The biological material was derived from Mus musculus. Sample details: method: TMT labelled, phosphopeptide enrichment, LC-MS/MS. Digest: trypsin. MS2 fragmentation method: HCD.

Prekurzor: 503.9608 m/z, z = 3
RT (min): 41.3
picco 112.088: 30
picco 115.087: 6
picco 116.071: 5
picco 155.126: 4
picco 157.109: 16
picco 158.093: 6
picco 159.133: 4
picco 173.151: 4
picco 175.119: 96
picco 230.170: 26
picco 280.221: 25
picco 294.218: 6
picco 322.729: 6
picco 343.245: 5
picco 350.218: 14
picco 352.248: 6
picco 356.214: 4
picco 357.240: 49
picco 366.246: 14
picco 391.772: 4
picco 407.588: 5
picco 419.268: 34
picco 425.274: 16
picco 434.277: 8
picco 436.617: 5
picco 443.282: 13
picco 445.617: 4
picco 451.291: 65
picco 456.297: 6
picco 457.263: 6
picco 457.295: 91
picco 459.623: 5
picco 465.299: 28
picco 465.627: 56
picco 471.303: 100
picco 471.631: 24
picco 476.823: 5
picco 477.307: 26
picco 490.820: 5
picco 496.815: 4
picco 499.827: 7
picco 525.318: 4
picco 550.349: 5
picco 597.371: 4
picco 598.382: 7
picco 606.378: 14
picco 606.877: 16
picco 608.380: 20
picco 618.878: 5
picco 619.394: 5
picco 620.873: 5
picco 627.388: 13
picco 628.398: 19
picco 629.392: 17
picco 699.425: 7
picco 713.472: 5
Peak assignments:
- parent-H3PO4^3, 471.303
- y1, 175.119
- b3-H3PO4^2, 357.240
- imm(R-NH3), 112.088
- cleaved tag, 230.170
- y1-H2O, 157.109
- y6^2, 350.218
- b5-H3PO4^2, 434.277
- y6, 699.425
- b1^2, 294.218
- y1-NH3, 158.093
- b2^2, 322.729
- b8-H3PO4^2, 619.394
- b3-H3PO4, 713.472
- b6-H3PO4^2, 490.820
- int PGLTR, 525.318
Plausible peptides:
1) [+229.1629]-K[+229.1629]GS[+79.9663]PGLTRR (very strong, 99%)
Calculated monoisotopic mass: 1508.8594 Da; Precursor error: +0.8 ppm; Cleavages seen: 4 of 8; Protein: PEX5-related protein (Pex5l, Q8C437); Position in protein: 376-384; Organism: Mus musculus; Precursor neutral mass: 1508.861 Da